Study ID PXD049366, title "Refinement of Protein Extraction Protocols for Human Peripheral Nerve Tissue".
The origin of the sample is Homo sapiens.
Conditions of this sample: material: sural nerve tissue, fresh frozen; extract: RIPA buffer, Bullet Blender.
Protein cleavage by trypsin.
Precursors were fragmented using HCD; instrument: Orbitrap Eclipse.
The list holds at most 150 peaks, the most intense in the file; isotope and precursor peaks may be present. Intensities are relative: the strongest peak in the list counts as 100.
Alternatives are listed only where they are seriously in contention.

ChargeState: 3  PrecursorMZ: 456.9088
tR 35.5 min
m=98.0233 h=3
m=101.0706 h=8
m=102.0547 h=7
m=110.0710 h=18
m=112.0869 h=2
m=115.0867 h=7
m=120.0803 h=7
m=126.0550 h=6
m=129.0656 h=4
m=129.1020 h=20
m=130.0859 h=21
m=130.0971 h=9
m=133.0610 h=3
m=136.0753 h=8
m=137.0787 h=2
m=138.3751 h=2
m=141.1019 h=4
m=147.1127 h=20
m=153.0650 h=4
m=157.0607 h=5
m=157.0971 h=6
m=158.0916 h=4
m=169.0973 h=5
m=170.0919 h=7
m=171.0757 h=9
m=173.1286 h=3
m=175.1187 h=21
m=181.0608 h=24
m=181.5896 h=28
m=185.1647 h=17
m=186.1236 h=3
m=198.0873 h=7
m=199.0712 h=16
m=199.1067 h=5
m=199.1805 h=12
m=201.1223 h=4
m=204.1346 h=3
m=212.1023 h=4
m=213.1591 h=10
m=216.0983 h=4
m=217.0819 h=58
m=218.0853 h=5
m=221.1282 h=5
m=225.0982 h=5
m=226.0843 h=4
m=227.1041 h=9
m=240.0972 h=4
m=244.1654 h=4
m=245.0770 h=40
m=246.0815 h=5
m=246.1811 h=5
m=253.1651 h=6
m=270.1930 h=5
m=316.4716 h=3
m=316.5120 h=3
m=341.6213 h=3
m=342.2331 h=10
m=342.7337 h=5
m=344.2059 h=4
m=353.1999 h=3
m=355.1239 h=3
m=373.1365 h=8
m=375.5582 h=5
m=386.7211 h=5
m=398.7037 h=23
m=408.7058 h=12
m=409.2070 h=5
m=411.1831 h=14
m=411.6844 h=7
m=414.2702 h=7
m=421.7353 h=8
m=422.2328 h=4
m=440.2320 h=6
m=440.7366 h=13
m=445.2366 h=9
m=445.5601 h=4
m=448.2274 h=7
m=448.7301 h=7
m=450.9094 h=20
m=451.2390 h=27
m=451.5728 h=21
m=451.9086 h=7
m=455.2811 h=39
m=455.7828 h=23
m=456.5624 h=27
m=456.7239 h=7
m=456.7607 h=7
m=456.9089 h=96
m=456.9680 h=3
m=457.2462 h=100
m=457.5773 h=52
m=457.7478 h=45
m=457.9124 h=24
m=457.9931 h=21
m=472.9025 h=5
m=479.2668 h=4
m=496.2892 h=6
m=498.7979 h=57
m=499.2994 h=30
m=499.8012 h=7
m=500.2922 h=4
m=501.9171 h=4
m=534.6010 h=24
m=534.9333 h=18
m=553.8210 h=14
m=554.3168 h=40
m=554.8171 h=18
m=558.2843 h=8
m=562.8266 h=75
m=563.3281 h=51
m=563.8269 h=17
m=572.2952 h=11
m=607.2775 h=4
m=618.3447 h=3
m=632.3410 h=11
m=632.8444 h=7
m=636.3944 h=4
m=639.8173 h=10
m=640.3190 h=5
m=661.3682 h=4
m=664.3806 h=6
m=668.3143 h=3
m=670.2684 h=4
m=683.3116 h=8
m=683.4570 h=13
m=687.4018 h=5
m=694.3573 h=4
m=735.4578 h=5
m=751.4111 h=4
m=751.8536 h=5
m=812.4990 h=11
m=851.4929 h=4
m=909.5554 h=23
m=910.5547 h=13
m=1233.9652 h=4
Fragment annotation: 101.0706: immonium Q | 102.0547: immonium E | 112.0869: immonium R-NH3 | 129.1020: y1-H2O | 130.0859: y1-NH3 | 141.1019: internal-PA-CO | 147.1127: y1 | 169.0973: internal-PA | 198.0873: internal-QS-H2O | 199.1067: internal-PE-CO | 216.0983: internal-QS | 217.0819: a2 | 218.0853: a2 isotope | 227.1041: internal-PE | 245.0770: b2 | 246.0815: b2 isotope | 246.1811: y2 | 270.1930: internal-LR | 342.2331: y6++ | 342.7337: y6++ isotope | 355.1239: b3-H2O | 373.1365: b3 | 414.2702: y4 | 450.9094: precursor-H2O+++ | 451.2390: precursor-NH3+++ | 451.5728: precursor-NH3+++ isotope | 451.9086: precursor-NH3+++ 2nd isotope | 455.2811: y8++ | 455.7828: y8++ isotope | 456.9089: precursor+++ | 457.2462: precursor+++ isotope | 457.5773: precursor+++ 2nd isotope | 457.9124: precursor+++ 3rd isotope | 496.2892: internal-PELR | 498.7979: y9++ | 499.2994: y9++ isotope | 499.8012: y9++ 2nd isotope | 553.8210: y10-H2O++ | 554.3168: y10-NH3++ | 554.8171: y10-NH3++ isotope | 562.8266: y10++ | 563.3281: y10++ isotope | 563.8269: y10++ 2nd isotope | 618.3447: y11-H2O++ | 664.3806: internal-PELRPA | 683.4570: y6 | 812.4990: y7 | 909.5554: y8 | 910.5547: y8 isotope
Best hit: DEQSPELRPAVK 99%
Modified residues: none; Monoisotopic mass: 1367.7045 Da; Intensity explained: 60%; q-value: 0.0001; From protein: Isoform L-MPZ of Myelin protein P0 (MPZ, P25189-2); Species: Homo sapiens; Order not fixed by the main ion series: D1-E2, L7-R8, P9-A10